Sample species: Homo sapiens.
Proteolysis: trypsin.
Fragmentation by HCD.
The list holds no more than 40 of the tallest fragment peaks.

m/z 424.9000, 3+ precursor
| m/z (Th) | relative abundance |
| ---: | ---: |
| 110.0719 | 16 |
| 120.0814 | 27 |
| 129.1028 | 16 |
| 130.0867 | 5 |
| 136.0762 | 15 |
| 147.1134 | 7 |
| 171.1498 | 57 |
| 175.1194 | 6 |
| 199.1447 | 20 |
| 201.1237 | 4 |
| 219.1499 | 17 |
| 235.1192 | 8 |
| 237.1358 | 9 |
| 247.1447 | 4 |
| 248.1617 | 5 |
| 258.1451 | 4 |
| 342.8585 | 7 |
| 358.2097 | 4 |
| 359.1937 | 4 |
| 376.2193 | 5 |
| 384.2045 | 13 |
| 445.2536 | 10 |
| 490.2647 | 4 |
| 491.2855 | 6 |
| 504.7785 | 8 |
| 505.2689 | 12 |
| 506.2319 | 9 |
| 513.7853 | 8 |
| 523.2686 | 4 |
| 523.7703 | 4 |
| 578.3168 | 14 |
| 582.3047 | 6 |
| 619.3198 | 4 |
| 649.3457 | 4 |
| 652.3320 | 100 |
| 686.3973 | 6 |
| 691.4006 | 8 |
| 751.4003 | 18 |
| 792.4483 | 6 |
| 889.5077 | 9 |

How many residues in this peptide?
11 amino acid residues.

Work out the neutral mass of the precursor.
It is 1271.678 Da, since (m/z − 1.00728) × 3 gives that value.

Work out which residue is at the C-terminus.
K = lysine.

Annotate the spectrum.
m/z 110.0719: immonium H
m/z 120.0814: immonium F
m/z 129.1028: y1-H2O
m/z 130.0867: y1-NH3
m/z 147.1134: y1
m/z 219.1499: a2
m/z 247.1447: b2
m/z 258.1451: y2-H2O
m/z 342.8585: y9^3+
m/z 384.2045: b3
m/z 445.2536: y8^2+
m/z 491.2855: y4
m/z 504.7785: y9-H2O^2+
m/z 505.2689: y9-NH3^2+
m/z 513.7853: y9^2+
m/z 578.3168: y5
m/z 582.3047: b5
m/z 691.4006: y6
m/z 792.4483: y7
m/z 889.5077: y8

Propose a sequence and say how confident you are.
1. FVHPTLSSKEK: 90%